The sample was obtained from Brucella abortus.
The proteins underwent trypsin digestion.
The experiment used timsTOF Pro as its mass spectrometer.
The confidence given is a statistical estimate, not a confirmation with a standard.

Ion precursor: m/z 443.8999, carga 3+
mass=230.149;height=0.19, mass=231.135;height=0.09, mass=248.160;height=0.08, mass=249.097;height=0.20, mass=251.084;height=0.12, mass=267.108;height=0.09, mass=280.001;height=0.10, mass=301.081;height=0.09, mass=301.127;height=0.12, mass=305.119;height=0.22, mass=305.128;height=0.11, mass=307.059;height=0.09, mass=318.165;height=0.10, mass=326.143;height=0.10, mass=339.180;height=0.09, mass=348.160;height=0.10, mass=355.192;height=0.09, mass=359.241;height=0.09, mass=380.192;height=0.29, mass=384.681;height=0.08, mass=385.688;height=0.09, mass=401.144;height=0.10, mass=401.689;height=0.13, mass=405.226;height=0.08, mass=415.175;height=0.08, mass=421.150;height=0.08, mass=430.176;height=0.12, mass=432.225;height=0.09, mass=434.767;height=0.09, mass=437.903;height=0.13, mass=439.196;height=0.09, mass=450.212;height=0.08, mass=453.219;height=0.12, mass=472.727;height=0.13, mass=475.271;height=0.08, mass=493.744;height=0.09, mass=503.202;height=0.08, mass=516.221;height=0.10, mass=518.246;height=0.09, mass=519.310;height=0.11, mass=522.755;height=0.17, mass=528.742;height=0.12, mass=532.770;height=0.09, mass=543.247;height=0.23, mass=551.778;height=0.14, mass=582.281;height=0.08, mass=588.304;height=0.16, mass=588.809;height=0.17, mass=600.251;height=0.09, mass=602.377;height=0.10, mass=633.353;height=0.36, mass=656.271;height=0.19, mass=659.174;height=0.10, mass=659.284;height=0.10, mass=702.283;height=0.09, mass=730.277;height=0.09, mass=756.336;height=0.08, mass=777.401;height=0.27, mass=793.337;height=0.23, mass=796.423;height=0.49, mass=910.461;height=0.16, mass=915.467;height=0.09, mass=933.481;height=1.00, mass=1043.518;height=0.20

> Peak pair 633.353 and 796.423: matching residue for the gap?
The two peaks differ by 163.070; this matches tyrosine (Y), residue mass 163.063.

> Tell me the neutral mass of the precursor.
A neutral mass of 1328.678 Da follows from (m/z − 1.00728) × 3.

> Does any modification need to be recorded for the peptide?
No, none.

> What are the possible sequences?
GPLEHYNGTITK (99%)

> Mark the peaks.
230.149  y(2)-H2O+
231.135  y(2)-NH3+
248.160  y(2)+
380.192  internal LEH
519.310  y(5)+
522.755  y(9)-H2O++
588.304  y(10)++
588.809  y(10)++ M+1
633.353  y(6)+
796.423  y(7)+
915.467  y(8)-H2O+
933.481  y(8)+

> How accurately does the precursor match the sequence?
That is an error of +4.1 ppm, since the calculated m/z is 443.8981.

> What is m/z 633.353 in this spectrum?
The ion at m/z 633.353 is y(6)+, corresponding to the last 6 residues (NGTITK), charge 1+.

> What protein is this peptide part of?
DUF992 domain-containing protein (BruAb1_0727, Q57E32), residues 77 to 88.